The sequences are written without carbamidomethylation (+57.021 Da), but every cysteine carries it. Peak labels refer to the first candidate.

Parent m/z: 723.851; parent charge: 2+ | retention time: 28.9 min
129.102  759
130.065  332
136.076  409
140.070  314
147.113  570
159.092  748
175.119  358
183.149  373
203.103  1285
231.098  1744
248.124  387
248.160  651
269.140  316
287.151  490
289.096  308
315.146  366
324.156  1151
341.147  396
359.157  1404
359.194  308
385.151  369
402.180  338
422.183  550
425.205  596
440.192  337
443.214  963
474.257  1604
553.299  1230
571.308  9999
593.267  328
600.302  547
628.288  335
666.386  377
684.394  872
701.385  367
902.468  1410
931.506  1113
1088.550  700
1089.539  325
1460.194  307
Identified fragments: 147.11 y1 +K, 248.16 y2 +T, 474.26 y4 +PE, 571.31 y5 +P, 684.39 y6 +L, 902.47 y8 +SM, 1088.55 y9 +W, 231.10 b2 +TE, 359.16 b3 +Q, 129.10 y1-H2O, 359.19 y3-H2O, 553.30 y5-H2O, 666.39 y6-H2O, 341.15 b3-H2O, 203.10 a2, 287.15 internal QW-CO, 315.15 internal QW, 324.16 internal PPE, 402.18 internal QWS, 425.21 internal PPET, 159.09 immonium W
Sequence: TEQWSMLPPETK
Match probability: 99%
Elemental formula: C64H99N15O21S
Monoisotopic mass: 1445.6861 Da
Intensity explained: 76%
Cleavages seen: 8 of 11
Stretches of unproven order: T1-E2, S5-M6, P9-E10

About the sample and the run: Peptides were produced with trypsin as the protease. The instrument in this experiment was Q Exactive.